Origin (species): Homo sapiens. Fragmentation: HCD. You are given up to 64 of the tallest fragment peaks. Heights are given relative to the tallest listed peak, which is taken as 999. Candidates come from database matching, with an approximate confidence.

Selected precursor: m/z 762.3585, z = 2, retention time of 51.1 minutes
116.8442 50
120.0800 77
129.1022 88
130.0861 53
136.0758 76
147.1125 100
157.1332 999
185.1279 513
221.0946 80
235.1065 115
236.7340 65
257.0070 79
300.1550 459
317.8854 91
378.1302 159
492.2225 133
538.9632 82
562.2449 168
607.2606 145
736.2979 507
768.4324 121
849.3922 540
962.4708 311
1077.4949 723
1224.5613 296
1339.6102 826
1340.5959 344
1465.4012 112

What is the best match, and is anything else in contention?
AIDFDLLEDEESK - 0.99

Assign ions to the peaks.
120.0800,imm(F)
129.1022,y1-H2O
130.0861,y1-NH3
147.1125,y1
157.1332,a2
185.1279,b2
300.1550,b3
378.1302,internal-DFD
492.2225,y4
562.2449,b5
607.2606,y5
736.2979,y6
849.3922,y7
962.4708,y8
1077.4949,y9
1224.5613,y10
1339.6102,y11

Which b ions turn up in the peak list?
b2, b3 and b5.

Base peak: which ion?
The peak at m/z 157.1332 belongs to a2, i.e. the first 2 residues (AI), charge 1+, minus CO.

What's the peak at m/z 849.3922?
That's y7 at m/z 849.3922, in other words the last 7 residues (LEDEESK), charge 1+.